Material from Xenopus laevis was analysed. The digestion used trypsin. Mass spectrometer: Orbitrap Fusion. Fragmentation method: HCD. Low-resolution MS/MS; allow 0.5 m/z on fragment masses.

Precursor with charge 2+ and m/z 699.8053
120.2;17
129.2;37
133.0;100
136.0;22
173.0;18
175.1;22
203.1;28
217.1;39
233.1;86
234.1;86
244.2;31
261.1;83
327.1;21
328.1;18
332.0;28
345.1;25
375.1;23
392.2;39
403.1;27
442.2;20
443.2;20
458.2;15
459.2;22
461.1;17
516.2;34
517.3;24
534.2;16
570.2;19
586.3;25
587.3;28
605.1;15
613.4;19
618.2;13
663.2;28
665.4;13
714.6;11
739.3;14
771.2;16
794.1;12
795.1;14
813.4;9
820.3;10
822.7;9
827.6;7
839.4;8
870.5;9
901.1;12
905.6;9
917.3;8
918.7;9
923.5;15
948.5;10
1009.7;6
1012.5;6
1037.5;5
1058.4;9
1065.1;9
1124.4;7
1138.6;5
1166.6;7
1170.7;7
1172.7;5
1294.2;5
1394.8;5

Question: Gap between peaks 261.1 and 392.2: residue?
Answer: Observed 131.1, residue mass 131.0, matched to methionine (M).

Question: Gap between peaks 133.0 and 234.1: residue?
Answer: Gap 101.1: threonine (T), residue mass 101.0.

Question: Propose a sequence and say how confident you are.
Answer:
- LFMAEAMQDQTN (almost certain, 98%)

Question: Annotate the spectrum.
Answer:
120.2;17 unassigned
129.2;37 unassigned
133.0;100 y1+
136.0;22 unassigned
173.0;18 unassigned
175.1;22 unassigned
203.1;28 unassigned
217.1;39 unassigned
233.1;86 a2+
234.1;86 y2+
244.2;31 unassigned
261.1;83 b2+
327.1;21 unassigned
328.1;18 unassigned
332.0;28 unassigned
345.1;25 y3-NH3+
375.1;23 unassigned
392.2;39 b3+
403.1;27 unassigned
442.2;20 unassigned
443.2;20 unassigned
458.2;15 unassigned
459.2;22 y4-H2O+
461.1;17 unassigned
516.2;34 unassigned
517.3;24 unassigned
534.2;16 unassigned
570.2;19 unassigned
586.3;25 unassigned
587.3;28 y5-H2O+
605.1;15 y5+
613.4;19 unassigned
618.2;13 unassigned
663.2;28 b6+
665.4;13 unassigned
714.6;11 unassigned
739.3;14 unassigned
771.2;16 unassigned
794.1;12 unassigned
795.1;14 unassigned
813.4;9 unassigned
820.3;10 unassigned
822.7;9 unassigned
827.6;7 unassigned
839.4;8 unassigned
870.5;9 unassigned
901.1;12 unassigned
905.6;9 unassigned
917.3;8 unassigned
918.7;9 unassigned
923.5;15 unassigned
948.5;10 unassigned
1009.7;6 unassigned
1012.5;6 unassigned
1037.5;5 b9+
1058.4;9 unassigned
1065.1;9 unassigned
1124.4;7 unassigned
1138.6;5 y10+
1166.6;7 unassigned
1170.7;7 unassigned
1172.7;5 unassigned
1294.2;5 unassigned
1394.8;5 unassigned

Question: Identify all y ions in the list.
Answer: y1, y2, y5 and y10.

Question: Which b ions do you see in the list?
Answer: b2, b3, b6 and b9.